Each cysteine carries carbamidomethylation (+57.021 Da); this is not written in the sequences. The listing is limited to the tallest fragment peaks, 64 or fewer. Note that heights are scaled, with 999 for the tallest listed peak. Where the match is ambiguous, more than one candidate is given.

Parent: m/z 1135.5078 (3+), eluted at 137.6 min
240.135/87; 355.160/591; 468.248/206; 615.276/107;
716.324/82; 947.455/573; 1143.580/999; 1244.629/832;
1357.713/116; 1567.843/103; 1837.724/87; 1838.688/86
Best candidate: (+26)-AAADLM(ox)TYCDAHACEDPLITPVPTSENPFR
ID confidence: 40%
Close rivals: none
Marked peaks: 240.135 b3, 355.160 b4, 468.248 b5, 615.276 b6, 716.324 b7, 947.455 y8, 1143.580 y10, 1244.629 y11, 1357.713 y12, 1567.843 y14

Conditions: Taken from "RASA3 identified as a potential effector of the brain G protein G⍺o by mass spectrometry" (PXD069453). This one is from Mus musculus. Sample details: material: whole brain lysate immunoprecipitate; treatment: anti-Gαo IP, GDP; dose: 100 µM nucleotide; extract: gel plug in-gel tryptic digest. Enzyme used for proteolysis: trypsin. The spectra were recorded on Q Exactive Plus.